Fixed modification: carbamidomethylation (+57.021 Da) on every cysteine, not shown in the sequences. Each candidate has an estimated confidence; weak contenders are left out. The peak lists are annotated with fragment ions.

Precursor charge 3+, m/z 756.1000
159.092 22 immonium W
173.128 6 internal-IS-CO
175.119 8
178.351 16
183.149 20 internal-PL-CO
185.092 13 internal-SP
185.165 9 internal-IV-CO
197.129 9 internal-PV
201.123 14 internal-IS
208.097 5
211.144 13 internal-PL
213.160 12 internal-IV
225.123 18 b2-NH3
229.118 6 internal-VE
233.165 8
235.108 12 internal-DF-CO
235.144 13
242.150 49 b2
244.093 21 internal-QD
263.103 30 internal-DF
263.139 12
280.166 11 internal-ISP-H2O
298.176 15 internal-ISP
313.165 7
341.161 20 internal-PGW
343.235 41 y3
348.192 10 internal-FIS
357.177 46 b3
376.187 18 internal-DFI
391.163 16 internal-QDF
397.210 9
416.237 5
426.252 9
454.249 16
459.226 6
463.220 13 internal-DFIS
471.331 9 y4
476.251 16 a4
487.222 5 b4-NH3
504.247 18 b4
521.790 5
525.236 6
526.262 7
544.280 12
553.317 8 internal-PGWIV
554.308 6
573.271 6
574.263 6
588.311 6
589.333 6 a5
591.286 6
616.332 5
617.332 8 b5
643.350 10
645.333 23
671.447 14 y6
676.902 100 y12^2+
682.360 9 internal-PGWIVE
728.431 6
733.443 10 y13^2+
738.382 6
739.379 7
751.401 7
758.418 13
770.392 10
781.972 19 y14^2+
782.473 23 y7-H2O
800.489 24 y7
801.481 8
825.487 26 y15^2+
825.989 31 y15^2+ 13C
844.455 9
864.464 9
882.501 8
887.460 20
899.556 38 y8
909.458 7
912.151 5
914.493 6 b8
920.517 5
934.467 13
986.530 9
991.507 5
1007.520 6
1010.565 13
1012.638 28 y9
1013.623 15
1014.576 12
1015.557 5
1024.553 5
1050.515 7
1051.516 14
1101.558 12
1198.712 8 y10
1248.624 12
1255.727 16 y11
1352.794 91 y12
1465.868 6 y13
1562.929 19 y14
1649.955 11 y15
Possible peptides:
* IQDFISPLPGWIVESLKPVK (confident, 99%)
Modifications: none; Mass error: +0.4 ppm; Cleavages seen: 15 of 19; Residues whose order the peaks leave open: I1-Q2, S15-L16, P18-K20

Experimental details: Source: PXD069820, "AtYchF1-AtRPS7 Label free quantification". The analysed material came from Arabidopsis thaliana. Recorded for this sample: material: whole seedlings; time: 11 days old. The protease used was trypsin. MS instrument: Orbitrap Fusion Lumos | fragmentation: HCD.